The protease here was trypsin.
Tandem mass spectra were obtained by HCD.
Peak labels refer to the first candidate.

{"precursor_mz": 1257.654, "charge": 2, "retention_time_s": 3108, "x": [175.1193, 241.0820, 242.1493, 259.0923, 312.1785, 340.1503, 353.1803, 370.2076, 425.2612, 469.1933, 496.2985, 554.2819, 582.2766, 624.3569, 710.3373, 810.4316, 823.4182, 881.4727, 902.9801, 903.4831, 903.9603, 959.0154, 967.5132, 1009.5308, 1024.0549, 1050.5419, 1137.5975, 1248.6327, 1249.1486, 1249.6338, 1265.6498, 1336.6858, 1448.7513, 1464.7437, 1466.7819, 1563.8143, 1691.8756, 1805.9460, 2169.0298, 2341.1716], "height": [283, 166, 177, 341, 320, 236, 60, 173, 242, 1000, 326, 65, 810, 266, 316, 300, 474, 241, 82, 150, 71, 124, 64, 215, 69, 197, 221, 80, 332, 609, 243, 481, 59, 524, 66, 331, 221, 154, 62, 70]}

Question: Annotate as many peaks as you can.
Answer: {"y1": 175.1193, "int. EE-H2O": 241.0820, "int. LQ": 242.1493, "int. EE": 259.0923, "y2": 312.1785, "b3": 340.1503, "int. QLQ": 370.2076, "y3": 425.2612, "b4": 469.1933, "y4": 496.2985, "a5": 554.2819, "b5": 582.2766, "y5": 624.3569, "b6": 710.3373, "y6": 810.4316, "b7": 823.4182, "y7": 881.4727, "y15^2": 902.9801, "y15^2 13C": 903.4831, "y8": 1009.5308, "b9": 1050.5419, "y9": 1137.5975, "precursor-H2O^2": 1248.6327, "b11": 1249.6338, "y10": 1265.6498, "y11": 1336.6858, "y12": 1464.7437, "y13": 1563.8143, "y14": 1691.8756}

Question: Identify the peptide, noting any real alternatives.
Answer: (-17.03)-QVEELQLQVQAQQQAWQALHR 99%

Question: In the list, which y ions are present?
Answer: y1, y2, y3, y4, y5, y6, y7, y8, y9, y10, y11, y12, y13, y14 and y15.